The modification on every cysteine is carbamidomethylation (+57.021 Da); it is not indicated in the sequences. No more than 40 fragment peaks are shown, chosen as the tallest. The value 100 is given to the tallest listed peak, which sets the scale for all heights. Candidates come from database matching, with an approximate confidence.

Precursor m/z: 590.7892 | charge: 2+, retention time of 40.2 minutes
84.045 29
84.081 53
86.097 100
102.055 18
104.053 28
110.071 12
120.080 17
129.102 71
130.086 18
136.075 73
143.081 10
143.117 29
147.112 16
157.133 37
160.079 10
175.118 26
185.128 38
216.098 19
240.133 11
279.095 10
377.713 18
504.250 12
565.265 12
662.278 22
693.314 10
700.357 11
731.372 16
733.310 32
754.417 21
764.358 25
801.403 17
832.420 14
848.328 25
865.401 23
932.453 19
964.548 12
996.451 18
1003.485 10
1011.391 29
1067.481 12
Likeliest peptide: IAMTAQDM[Oxidation]VGK [secure, 99%]
Precursor error: +0.9 ppm
Explained intensity: 56%
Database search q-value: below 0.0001
Measured neutral mass: 1179.564 Da
Order taken from the database: D7-G10
Peak labels: immonium Q-17 (84.045) | immonium K-17 (84.081) | immonium L/I (86.097) | immonium M (104.053) | y1-18 (129.102) | y1-17 (130.086) | y1 (147.112) | a2 (157.133) | b2 (185.128) | y5 (565.265) | y6 (693.314) | y7-64 (700.357) | y7 (764.358) | y8-64 (801.403) | y8 (865.401) | y9-64 (932.453) | y9 (996.451) | y10-64 (1003.485) | y10 (1067.481)

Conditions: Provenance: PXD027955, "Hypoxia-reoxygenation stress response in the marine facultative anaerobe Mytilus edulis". Organism(s): Mytilus edulis. Conditions of this sample: material: digestive gland mitochondria; extract: phosphoprotein enrichment; treatment: normoxic control. Enzyme: trypsin. The instrument used was Q Exactive.